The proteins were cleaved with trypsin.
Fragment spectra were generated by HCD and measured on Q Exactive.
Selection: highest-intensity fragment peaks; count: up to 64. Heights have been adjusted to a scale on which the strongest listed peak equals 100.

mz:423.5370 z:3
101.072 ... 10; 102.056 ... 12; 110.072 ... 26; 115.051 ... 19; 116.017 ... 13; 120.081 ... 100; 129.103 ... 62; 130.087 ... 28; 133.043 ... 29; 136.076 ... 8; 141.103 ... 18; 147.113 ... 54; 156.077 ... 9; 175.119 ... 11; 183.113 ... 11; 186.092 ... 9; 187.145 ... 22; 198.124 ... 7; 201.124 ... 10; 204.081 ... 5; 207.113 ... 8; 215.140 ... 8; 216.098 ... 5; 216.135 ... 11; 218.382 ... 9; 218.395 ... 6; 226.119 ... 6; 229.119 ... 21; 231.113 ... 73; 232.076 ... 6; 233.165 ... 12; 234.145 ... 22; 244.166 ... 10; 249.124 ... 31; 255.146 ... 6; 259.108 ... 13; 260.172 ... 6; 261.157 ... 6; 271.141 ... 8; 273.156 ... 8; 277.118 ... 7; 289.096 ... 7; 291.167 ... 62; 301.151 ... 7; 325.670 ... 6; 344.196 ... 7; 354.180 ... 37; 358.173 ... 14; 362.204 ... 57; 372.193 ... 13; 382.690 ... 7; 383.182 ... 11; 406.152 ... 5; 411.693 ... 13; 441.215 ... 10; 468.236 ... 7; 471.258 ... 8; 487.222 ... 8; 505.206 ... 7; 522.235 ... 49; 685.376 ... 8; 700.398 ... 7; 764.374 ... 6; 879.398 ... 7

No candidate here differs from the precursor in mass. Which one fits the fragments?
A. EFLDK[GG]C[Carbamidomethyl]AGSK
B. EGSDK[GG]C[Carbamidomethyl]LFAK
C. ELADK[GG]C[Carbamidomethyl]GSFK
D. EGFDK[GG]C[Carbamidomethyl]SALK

Answer: A, EFLDK[GG]C[Carbamidomethyl]AGSK. Ion types: b and y; matched: 9 for A, 2 for B, 1 for C and 3 for D.

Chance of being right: 99%
Peak labels:
147.113 y1
234.145 y2
291.167 y3
362.204 y4
522.235 y5
764.374 y6
382.690 y6++
879.398 y7
277.118 b2
129.103 y1-H2O
130.087 y1-NH3
216.135 y2-H2O
273.156 y3-H2O
344.196 y4-H2O
505.206 y5-NH3
259.108 b2-H2O
372.193 b3-H2O
487.222 b4-H2O
102.056 a1
249.124 a2
201.124 internal LD-CO
204.081 internal C[Carbamidomethyl]A-CO
216.098 internal AGS
229.119 internal LD
232.076 internal C[Carbamidomethyl]A
289.096 internal C[Carbamidomethyl]AG
358.173 internal DK[GG]
471.258 internal LDK[GG]
120.081 immonium F
133.043 immonium C(cam)